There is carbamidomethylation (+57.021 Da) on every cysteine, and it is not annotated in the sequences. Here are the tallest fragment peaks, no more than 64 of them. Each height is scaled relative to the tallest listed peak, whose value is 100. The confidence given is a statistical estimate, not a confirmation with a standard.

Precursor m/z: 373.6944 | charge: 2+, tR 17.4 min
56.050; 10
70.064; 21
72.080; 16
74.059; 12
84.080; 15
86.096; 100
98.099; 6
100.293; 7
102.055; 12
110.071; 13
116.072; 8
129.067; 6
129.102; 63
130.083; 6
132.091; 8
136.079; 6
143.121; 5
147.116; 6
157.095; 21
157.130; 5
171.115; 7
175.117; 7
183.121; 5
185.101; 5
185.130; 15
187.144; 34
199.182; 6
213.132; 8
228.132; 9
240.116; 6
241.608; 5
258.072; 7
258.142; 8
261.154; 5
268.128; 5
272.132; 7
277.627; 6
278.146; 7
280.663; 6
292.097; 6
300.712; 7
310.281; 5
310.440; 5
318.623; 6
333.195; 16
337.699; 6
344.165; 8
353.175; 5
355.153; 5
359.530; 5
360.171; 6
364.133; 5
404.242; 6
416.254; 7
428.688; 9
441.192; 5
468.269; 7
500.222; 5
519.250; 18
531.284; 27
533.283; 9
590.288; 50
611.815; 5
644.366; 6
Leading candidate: GVADQTR (0.70) / other (0.30)
Neutral mass: 745.374 Da
What each peak is: 129.102 = a2+, 590.288 = y5+, 157.095 = b2+, 519.250 = y4+, 72.080 = V immonium, 74.059 = T immonium, 228.132 = b3+, 175.117 = y1+

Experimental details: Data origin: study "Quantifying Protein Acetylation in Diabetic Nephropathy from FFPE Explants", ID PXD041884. Sample source (organism): Homo sapiens. Experimental condition: material: kidney explant tissue (formalin-fixed paraffin-embedded); clinical group: diabetic kidney disease. Enzyme used for proteolysis: trypsin. Fragment spectra were generated by CID and measured on 6550 iFunnel Q-TOF LC/MS.